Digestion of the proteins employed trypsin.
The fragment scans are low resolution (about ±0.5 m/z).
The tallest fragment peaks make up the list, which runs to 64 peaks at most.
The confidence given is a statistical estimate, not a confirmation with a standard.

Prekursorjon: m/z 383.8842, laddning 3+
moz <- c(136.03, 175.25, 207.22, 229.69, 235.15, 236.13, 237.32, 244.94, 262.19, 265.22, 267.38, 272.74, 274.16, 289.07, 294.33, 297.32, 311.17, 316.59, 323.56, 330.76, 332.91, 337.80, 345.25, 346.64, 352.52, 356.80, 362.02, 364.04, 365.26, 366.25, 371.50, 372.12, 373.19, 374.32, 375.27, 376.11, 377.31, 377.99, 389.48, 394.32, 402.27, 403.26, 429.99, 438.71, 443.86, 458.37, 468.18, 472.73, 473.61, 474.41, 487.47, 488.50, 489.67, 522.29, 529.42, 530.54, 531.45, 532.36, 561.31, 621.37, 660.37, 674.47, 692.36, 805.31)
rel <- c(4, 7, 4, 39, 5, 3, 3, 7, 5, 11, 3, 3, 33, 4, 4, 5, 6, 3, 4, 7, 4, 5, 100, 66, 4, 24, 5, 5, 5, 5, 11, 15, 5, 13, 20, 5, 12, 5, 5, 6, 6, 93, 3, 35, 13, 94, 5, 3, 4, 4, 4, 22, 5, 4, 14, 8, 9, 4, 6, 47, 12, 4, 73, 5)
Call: SRSTPYLGLR 98%
Formula: C50H84N16O15
Calculated mass: 1148.6302 Da
Error: +0.5 ppm
Backbone bonds with an ion: 4 of 9
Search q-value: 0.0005
Labelled peaks: Y immonium at 136.03, y(1) at 175.25, y(4)^2+ at 229.69, b(5)^2+ at 265.22, y(5)^2+ at 311.17, y(3) at 345.25, b(6)^2+ at 346.64, b(7)^2+ at 403.26, y(4) at 458.37, b(9)^2+ at 488.50, b(5) at 529.42, y(5) at 621.37, b(6) at 692.36